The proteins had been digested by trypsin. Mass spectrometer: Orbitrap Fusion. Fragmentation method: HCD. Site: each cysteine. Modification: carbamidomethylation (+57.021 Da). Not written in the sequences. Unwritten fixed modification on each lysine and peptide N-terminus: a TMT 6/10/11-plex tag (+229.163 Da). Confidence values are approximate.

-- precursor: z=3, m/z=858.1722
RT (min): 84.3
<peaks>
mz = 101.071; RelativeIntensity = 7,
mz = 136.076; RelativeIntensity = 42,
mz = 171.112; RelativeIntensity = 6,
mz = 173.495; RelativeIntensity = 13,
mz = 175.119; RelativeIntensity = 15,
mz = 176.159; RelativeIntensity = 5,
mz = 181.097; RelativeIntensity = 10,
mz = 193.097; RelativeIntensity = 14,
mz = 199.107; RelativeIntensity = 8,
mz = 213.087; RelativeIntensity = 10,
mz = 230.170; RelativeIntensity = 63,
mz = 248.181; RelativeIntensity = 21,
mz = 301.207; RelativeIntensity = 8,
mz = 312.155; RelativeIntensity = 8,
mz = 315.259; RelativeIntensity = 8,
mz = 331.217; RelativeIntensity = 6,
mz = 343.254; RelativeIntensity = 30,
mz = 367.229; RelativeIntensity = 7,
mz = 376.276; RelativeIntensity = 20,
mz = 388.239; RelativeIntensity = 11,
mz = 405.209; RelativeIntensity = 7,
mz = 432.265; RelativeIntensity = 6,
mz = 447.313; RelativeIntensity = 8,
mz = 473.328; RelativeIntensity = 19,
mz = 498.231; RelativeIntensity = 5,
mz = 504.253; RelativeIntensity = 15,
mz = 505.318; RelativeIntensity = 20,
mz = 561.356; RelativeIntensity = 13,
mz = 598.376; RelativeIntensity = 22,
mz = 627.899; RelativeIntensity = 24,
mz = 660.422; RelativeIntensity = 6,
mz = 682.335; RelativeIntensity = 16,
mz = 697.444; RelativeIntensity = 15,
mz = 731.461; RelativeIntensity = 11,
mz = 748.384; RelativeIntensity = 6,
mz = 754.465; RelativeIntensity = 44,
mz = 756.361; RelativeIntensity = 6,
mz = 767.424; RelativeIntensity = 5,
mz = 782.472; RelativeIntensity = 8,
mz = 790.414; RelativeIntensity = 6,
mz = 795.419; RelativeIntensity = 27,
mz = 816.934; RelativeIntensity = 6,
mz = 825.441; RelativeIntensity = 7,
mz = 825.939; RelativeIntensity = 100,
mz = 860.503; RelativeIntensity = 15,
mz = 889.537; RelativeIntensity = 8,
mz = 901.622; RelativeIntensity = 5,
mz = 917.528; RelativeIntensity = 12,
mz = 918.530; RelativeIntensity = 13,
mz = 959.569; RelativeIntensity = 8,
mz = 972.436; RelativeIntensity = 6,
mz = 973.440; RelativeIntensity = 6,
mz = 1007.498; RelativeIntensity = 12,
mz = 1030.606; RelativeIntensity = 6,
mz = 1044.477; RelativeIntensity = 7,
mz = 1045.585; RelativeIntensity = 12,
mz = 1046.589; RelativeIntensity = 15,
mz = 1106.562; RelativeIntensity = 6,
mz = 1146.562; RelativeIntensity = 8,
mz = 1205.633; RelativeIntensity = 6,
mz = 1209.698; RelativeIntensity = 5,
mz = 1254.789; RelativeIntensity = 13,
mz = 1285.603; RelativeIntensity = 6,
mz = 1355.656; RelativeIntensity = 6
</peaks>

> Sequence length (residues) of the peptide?
Length: 17 residues.

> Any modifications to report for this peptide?
No modification to report.

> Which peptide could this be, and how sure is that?
HGEEIPDVVLPQQAKPK (99%)

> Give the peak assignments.
101.071,imm Q
230.170,whole tag
312.155,int PDV
367.229,b1
376.276,y1
473.328,y2
504.253,b7²⁺
627.899,y7²⁺
682.335,b4
767.424,a5
782.472,int PQQAK
795.419,b5
901.622,y4
1007.498,b7
1106.562,b8
1205.633,b9
1254.789,y7

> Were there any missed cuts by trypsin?
No.